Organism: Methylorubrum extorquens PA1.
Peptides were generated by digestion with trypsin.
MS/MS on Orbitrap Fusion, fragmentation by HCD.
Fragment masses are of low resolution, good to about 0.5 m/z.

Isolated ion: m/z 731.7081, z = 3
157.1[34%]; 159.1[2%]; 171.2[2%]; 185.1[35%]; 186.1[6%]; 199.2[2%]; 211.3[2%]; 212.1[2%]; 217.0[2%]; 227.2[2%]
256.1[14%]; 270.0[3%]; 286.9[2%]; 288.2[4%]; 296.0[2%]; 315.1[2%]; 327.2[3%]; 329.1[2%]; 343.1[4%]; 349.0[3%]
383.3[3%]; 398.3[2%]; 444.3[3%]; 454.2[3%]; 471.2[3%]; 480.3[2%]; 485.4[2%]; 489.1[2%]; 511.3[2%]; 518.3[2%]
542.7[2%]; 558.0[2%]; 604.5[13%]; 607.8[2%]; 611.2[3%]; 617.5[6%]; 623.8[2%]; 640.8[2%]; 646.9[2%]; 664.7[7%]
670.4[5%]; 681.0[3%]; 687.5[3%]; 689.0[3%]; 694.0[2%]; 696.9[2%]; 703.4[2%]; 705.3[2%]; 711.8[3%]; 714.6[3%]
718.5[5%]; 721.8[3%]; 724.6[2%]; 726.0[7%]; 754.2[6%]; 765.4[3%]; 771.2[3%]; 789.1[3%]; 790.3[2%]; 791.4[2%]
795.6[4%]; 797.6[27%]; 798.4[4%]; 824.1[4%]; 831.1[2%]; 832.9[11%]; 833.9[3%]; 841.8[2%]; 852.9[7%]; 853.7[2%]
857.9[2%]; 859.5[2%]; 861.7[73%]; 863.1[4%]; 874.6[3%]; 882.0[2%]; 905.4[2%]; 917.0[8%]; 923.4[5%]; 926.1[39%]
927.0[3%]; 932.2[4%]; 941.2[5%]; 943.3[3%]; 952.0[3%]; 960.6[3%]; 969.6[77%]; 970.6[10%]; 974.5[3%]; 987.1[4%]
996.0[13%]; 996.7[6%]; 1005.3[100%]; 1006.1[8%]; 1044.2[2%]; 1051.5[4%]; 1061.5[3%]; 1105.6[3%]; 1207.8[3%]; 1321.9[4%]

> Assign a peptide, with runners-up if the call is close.
ALASEGASALDRPISHHMTTK
Est. probability: 0.99

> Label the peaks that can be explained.
157.1 is a2, 185.1 is b2, 256.1 is b3, 343.1 is b4, 454.2 is b5-H2O, 480.3 is y4, 604.5 is y10^2, 718.5 is y12^2, 797.6 is y14^2, 832.9 is y15^2, 861.7 is y16^2, 926.1 is y17^2, 969.6 is y18^2, 996.0 is y19-H2O^2, 1005.3 is y19^2, 1051.5 is y9, 1061.5 is y20^2

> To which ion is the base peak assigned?
m/z 1005.3 corresponds to y19^2, i.e. the last 19 residues (ASEGASALDRPISHHMTTK), charge 2+.